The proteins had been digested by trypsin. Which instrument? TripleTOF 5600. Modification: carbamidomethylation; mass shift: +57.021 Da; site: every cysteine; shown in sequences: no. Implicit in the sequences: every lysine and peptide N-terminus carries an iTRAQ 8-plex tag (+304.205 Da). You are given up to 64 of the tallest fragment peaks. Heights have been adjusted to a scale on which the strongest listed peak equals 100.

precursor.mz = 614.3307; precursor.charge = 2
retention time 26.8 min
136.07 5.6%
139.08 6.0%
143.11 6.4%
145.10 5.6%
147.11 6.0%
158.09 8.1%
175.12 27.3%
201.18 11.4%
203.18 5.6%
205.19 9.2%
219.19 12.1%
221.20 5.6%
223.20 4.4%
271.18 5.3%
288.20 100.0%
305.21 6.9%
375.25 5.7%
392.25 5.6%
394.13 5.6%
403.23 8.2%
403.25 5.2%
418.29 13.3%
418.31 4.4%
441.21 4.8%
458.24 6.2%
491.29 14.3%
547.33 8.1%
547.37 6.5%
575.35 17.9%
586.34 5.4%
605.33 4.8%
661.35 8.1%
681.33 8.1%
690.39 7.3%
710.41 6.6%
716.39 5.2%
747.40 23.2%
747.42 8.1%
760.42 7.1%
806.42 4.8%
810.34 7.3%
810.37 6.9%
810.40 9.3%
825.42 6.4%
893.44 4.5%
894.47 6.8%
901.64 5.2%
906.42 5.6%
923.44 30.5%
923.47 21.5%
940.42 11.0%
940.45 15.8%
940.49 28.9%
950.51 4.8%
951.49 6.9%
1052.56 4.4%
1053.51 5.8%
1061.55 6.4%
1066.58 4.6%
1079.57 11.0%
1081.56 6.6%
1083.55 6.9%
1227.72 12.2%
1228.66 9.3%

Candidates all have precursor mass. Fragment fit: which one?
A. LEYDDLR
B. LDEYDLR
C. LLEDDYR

Best fit: A
In terms of matched b and y ions, the counts are 10 for A, 7 for B and 3 for C.

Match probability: 99%
Peak annotations: y1 (175.12), y2 (288.20), y3 (403.23), y5 (681.33), y6 (810.37), b1 (418.29), b2 (547.33), b3 (710.41), b4 (825.42), b5 (940.45), y1-17 (158.09), y2-17 (271.18), p-18^2 (605.33), internal-YDD (394.13), immonium Y (136.07), intact tag (305.21)